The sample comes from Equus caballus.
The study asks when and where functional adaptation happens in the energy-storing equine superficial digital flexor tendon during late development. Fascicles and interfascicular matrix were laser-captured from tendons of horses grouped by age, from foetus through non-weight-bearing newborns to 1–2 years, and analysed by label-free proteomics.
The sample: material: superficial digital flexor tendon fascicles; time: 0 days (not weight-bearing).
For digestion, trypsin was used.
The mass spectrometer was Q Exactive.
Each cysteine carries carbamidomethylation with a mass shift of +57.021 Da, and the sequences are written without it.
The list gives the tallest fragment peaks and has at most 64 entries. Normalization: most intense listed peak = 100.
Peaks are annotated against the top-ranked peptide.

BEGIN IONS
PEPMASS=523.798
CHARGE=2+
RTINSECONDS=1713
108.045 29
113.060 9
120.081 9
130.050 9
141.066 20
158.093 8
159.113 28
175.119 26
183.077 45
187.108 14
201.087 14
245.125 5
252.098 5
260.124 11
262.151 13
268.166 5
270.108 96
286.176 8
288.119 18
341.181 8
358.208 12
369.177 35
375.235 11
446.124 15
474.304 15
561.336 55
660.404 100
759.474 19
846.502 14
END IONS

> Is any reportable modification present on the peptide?
Modifications to report: none.

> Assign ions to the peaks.
175.119 -> y1+; 375.235 -> y3+; 474.304 -> y4+; 561.336 -> y5+; 660.404 -> y6+; 158.093 -> y1-NH3+; 358.208 -> y3-NH3+; 369.177 -> b3-H2O+; 159.113 -> VS-CO internal; 187.108 -> VS internal; 268.166 -> VSV-H2O internal; 286.176 -> VSV internal

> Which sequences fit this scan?
EKEVSVSLR
Chance of being right: 0.98
Runners-up: -

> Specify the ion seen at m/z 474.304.
m/z 474.304: y4+, the last 4 residues (VSLR), charge 1+.

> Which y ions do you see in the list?
y1, y3, y4, y5 and y6.